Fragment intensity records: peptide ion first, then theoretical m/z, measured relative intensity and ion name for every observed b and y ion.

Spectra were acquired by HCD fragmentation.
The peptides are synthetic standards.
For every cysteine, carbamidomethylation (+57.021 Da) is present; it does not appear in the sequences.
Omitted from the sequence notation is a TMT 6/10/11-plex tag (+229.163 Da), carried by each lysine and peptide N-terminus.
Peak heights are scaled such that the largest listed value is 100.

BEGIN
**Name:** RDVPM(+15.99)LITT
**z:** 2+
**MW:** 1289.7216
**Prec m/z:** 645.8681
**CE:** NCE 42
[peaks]
120.066;12[y(1)]  221.113;18[y(2)]  349.213;38[b(4)(2+)]  386.271;8[b(1)]  422.731;100[b(5)(2+)]
447.281;49[y(4)]  479.273;20[b(6)(2+)]  501.298;32[b(2)]  535.815;4[b(7)(2+)]  586.339;1[b(8)(2+)]
600.367;14[b(3)]  697.419;5[b(4)]  844.455;26[b(5)]  957.539;10[b(6)]  1070.623;3[b(7)]
END

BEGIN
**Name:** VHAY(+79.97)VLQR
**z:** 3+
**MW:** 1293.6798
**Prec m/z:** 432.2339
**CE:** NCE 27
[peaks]
175.119;23[y(1)]  233.652;70[b(2)(2+)]  269.171;31[b(3)(2+)]  303.178;28[y(2)]  329.239;37[b(1)]
390.686;100[b(4)(2+)]  415.202;76[y(6)(2+)]  416.262;51[y(3)]  440.220;42[b(5)(2+)]  466.298;92[b(2)]
483.731;15[y(7)(2+)]  496.762;7[b(6)(2+)]  515.330;53[y(4)]  537.335;12[b(3)]  560.791;4[b(7)(2+)]
758.360;37[y(5)]  780.364;3[b(4)]  829.397;22[y(6)]  879.433;5[b(5)]  992.517;2[b(6)]
END

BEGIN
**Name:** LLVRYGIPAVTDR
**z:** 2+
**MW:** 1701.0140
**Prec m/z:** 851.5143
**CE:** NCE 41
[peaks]
175.119;100[y(1)]  290.146;6[y(2)]  343.254;42[b(1)]  391.194;7[y(3)]  456.338;33[b(2)]
555.407;15[b(3)]  571.368;5[b(8)(2+)]  606.887;9[b(9)(2+)]  656.421;6[b(10)(2+)]  658.352;11[y(6)]
711.508;5[b(4)]  764.458;5[b(12)(2+)]  828.457;5[y(8)]  991.521;7[y(9)]  1044.677;5[b(7)]
1527.910;4[b(12)]
END

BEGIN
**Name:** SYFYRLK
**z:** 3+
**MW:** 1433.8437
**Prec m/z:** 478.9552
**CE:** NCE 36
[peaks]
245.184;2[y(2)(2+)]  317.202;20[b(1)]  323.234;5[y(3)(2+)]  376.276;100[y(1)]  404.766;5[y(4)(2+)]
473.753;41[b(5)(2+)]  480.266;63[b(2)]  489.360;87[y(2)]  530.295;4[b(6)(2+)]  559.832;13[y(6)(2+)]
627.334;87[b(3)]  790.397;20[b(4)]  946.498;1[b(5)]  955.593;2[y(5)]  1059.583;1[b(6)]
END

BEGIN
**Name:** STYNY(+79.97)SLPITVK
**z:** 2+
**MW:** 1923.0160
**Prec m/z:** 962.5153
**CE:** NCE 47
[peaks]
317.202;85[b(1)]  376.276;100[y(1)]  418.250;77[b(2)]  475.344;38[y(2)]  576.392;46[y(3)]
581.313;44[b(3)]  689.476;6[y(4)]  695.356;78[b(4)]  786.529;27[y(5)]  899.613;3[y(6)]
938.386;17[b(5)]  1025.418;15[b(6)]  1138.502;5[b(7)]
END